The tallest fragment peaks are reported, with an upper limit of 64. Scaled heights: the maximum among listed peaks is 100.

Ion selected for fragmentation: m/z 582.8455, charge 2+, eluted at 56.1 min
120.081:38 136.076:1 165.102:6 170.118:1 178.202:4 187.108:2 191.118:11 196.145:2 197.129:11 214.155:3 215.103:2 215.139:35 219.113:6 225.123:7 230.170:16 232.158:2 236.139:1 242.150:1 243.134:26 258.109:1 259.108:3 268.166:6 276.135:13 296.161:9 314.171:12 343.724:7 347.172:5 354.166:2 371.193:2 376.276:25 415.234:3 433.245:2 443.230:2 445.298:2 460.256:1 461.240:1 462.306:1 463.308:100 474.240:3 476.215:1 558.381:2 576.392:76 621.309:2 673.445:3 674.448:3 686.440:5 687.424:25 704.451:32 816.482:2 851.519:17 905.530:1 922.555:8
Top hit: ELAFQISK[+229.1629] - 50%; alternatively ELAFQLSK[+229.1629] - 50%
I/L variants: identical fragment masses.
Interpreted peaks (best match):
376.28 → y1
463.31 → y2
576.39 → y3
704.45 → y4
851.52 → y5
922.56 → y6
243.13 → b2
314.17 → b3
461.24 → b4
445.30 → y2-H2O
558.38 → y3-H2O
686.44 → y4-H2O
687.42 → y4-NH3
343.72 → y4-H2O^2
905.53 → y6-NH3
225.12 → b2-H2O
296.16 → b3-H2O
443.23 → b4-H2O
215.14 → a2
433.25 → a4
191.12 → internal AF-CO
214.16 → internal QI-CO
219.11 → internal AF
242.15 → internal QI
276.14 → internal FQ
347.17 → internal AFQ
460.26 → internal LAFQ
120.08 → imm(F)
230.17 → whole tag

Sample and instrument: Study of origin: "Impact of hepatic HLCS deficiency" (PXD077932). The sample is from Mus musculus. Experimental condition: run type: fraction series; material: liver; genotype: Hlcs floxed; time: 24 h fasted; tmt mix: eGFP-injected control and iCre-injected Hlcs liver knockout; fraction: 13. The enzyme used for digestion was trypsin. How were the spectra acquired? On Orbitrap Fusion Lumos, using HCD.